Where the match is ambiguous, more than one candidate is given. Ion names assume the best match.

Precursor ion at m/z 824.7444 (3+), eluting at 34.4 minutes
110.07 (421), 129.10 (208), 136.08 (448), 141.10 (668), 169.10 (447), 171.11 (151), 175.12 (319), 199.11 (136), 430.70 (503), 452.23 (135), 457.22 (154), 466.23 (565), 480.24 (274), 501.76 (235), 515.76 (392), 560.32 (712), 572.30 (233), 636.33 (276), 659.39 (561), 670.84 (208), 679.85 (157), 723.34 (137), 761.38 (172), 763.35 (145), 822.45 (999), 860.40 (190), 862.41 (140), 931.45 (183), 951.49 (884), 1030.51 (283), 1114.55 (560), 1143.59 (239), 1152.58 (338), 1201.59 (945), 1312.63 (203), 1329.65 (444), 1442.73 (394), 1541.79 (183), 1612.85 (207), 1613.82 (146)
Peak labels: {"175.12": "y1+ +R", "560.32": "y5+", "659.39": "y6+ +V", "822.45": "y7+ +Y", "951.49": "y8+ +E", "1114.55": "y9+ +Y", "1201.59": "y10+ +S", "1329.65": "y11+ +Q", "1442.73": "y12+ +L", "1541.79": "y13+ +V", "1612.85": "y14+ +A", "1152.58": "y21++", "169.10": "b2+ +AP", "723.34": "b8+", "860.40": "b9+ +H", "430.70": "b9++", "931.45": "b10+ +A", "466.23": "b10++", "1030.51": "b11+ +V", "515.76": "b11++", "1143.59": "b12+ +L", "572.30": "b12++", "636.33": "b13++ +Q", "679.85": "b14++ +S", "761.38": "b15++ +Y", "1312.63": "y11-NH3+", "457.22": "b10-H2O++", "670.84": "b14-H2O++", "141.10": "a2+", "171.11": "AV internal", "199.11": "PT internal", "110.07": "Imm-H", "136.08": "Imm-Y"}
Top hit: APTGTGTHHAVLQSYEYVSQGLR
Match confidence: firm, 99%
Also possible: -
Precursor mass error: -3.2 ppm | Explained intensity: 91% | Bonds covered: 13 of 22 | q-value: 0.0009 | Cleavage: one end was not made by the enzyme | Order taken from the database: A1-P2, T3-H8, S19-L22

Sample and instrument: Peptides were produced with trypsin as the protease. The fragmentation method was HCD.